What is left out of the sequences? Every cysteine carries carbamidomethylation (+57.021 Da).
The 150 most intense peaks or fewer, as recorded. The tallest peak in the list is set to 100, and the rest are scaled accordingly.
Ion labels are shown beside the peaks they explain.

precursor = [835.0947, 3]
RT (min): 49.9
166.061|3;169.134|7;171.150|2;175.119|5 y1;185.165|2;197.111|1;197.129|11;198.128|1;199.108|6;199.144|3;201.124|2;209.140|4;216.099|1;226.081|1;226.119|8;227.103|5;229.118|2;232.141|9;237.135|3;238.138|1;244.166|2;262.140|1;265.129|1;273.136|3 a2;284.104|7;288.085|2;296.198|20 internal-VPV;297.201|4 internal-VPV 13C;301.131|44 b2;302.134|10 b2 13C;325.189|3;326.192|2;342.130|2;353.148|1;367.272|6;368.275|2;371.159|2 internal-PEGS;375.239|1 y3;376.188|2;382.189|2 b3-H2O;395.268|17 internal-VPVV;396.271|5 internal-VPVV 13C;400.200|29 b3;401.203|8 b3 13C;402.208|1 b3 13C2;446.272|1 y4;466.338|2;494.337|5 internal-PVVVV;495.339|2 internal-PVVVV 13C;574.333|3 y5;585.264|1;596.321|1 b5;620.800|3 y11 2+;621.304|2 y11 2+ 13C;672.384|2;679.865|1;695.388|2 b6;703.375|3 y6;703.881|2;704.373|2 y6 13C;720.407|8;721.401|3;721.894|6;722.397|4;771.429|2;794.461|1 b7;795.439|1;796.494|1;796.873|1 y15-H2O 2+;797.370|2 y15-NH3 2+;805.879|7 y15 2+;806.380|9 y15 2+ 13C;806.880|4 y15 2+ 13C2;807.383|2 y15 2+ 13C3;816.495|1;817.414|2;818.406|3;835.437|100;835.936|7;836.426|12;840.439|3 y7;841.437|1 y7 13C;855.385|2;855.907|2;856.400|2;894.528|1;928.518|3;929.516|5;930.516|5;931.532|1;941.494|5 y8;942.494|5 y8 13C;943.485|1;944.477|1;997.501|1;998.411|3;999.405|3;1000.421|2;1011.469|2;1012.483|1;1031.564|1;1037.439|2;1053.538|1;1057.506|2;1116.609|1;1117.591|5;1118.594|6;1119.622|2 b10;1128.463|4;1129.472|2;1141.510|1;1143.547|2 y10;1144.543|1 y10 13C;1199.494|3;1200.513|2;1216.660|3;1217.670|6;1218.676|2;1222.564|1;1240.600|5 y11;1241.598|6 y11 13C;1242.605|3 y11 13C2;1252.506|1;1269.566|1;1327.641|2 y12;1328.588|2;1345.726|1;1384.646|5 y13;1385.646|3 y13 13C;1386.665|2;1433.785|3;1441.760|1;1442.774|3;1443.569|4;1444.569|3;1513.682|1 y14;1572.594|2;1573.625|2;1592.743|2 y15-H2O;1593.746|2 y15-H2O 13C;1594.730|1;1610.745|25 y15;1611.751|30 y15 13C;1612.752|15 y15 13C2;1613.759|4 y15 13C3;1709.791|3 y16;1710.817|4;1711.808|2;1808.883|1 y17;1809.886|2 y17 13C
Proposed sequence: YHVPVVVVPEGSPSDTHEQASLR
Chance of being right: 0.99
Alternatives: none close
Modifications: none
Molecular formula: C110H171N31O36
Calculated mass: 2502.2503 Da
Error: +4.8 ppm
Matched intensity: 47%
Bonds covered: 18 of 22
From protein: Dolichyl-diphosphooligosaccharide--protein glycosyltransferase subunit 2 (RPN2, A0A6J2FCN4)
Location: 267-289
Observed mass: 2502.262 Da

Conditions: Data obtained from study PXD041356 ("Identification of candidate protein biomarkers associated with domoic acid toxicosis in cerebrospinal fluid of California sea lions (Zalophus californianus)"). The sample under study is from Zalophus californianus. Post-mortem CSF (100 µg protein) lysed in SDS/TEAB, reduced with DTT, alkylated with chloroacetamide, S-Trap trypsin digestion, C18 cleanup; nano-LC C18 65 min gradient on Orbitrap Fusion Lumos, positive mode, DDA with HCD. Recorded for this sample: material: cerebrospinal fluid; setting: stranded animals in rehabilitation, collected post-mortem. The proteins had been digested by trypsin. Instrument = Orbitrap Fusion Lumos.